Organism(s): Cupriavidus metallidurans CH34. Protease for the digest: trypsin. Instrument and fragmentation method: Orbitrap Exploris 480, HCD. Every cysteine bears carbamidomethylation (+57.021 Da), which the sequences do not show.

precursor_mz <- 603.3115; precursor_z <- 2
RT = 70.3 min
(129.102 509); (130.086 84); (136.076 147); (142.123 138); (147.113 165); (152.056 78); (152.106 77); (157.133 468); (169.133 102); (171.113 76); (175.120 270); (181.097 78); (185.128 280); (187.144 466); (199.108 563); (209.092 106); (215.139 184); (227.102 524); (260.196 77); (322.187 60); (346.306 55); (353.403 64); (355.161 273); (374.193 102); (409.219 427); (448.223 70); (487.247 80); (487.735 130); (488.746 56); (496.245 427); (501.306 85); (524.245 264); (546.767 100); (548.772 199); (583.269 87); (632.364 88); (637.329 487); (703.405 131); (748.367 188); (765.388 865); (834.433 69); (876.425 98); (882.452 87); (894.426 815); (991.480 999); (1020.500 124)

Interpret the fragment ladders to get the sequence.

Charge 2+ and m/z 603.3115 put the neutral mass of the precursor at 1204.608 Da.

Beginning at water plus a proton (19.018), read the y ions from the C-terminus:
y1 175.120: +156.102 = R
y2 322.187: +147.067 = F
y3 409.219: +87.032 = S
y4 524.245: +115.026 = D
y5 637.329: +113.084 = L/I
y6 765.388: +128.059 = Q
y7 894.426: +129.038 = E
y8 991.480: +97.054 = P
Step from the last y ion to MH+: 214.14 = tentatively L/I + T, order unknown

What the steps support is <gap 214.14>PEQLDSFR; they leave the rest open. L = Leu or Ile.

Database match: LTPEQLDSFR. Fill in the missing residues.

LT accounts for the 214.14 gap (calc. 214.132).
Peptide mass: 1204.609 Da (calculated).

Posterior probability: 0.99
Peak annotations:
ion	m/z
internal TP-CO	171.113
y1	175.120
internal TP-H2O	181.097
a2	187.144
internal TP	199.108
internal PE-H2O	209.092
b2	215.139
internal PE	227.102
y2	322.187
internal PEQ	355.161
y6-H2O(2+)	374.193
y3	409.219
y8-NH3(2+)	487.735
y8(2+)	496.245
y4	524.245
y9(2+)	546.767
internal PEQLD	583.269
y5	637.329
y6-NH3	748.367
y6	765.388
y7-H2O	876.425
y7	894.426
y8	991.480